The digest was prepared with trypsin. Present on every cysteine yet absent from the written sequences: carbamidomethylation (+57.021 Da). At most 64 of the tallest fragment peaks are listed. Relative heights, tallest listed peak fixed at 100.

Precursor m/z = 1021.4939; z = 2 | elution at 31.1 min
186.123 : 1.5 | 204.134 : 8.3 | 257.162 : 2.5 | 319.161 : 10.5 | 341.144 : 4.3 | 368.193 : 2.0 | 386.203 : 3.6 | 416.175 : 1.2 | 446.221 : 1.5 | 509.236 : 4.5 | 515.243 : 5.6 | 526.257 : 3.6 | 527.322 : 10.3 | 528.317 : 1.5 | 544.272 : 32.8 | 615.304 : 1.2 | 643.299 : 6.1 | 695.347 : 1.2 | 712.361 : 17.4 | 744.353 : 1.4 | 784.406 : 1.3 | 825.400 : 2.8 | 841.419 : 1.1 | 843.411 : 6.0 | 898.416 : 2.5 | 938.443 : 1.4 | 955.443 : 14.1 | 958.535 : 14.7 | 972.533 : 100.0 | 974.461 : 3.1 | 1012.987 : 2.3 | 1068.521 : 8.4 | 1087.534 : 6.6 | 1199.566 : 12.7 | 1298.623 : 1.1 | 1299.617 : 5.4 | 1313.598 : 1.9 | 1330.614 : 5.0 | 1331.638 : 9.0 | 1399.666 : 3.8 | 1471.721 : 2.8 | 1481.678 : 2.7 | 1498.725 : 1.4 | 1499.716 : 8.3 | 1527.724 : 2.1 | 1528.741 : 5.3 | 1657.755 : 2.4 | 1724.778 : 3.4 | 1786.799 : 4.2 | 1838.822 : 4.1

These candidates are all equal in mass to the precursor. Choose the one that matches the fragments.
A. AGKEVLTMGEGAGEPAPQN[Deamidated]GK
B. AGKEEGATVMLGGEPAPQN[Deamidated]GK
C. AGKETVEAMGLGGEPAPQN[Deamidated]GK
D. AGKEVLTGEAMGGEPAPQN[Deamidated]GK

Answer: B
Matched b and y ions stand at 12 for A, 24 for B, 16 for C and 14 for D.

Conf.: very high
Peak assignments:
m/z 544.27: y5
m/z 712.36: y7
m/z 955.44: y10
m/z 1199.57: y12
m/z 319.16: y3
m/z 1068.52: y11
m/z 204.13: y2
m/z 1087.53: b11
m/z 643.30: b7
m/z 843.41: b9
m/z 515.24: b5
m/z 1330.61: b14
m/z 509.24: internal PAPQN[Deamidated]
m/z 341.14: internal PQN[Deamidated]
m/z 1838.82: b19
m/z 1399.67: y14
m/z 386.20: b4
m/z 526.26: y11-NH3++
m/z 974.46: b10
m/z 825.40: b9-H2O
m/z 1481.68: b16-NH3
m/z 257.16: b3
m/z 898.42: y9
m/z 1012.99: parent-NH3++
m/z 1527.72: y16
m/z 368.19: b4-H2O
m/z 1313.60: b14-NH3
m/z 186.12: y2-H2O
m/z 1498.73: b16
m/z 744.35: b8
m/z 615.30: y6
m/z 695.35: y7-NH3
m/z 1298.62: y13
m/z 841.42: y8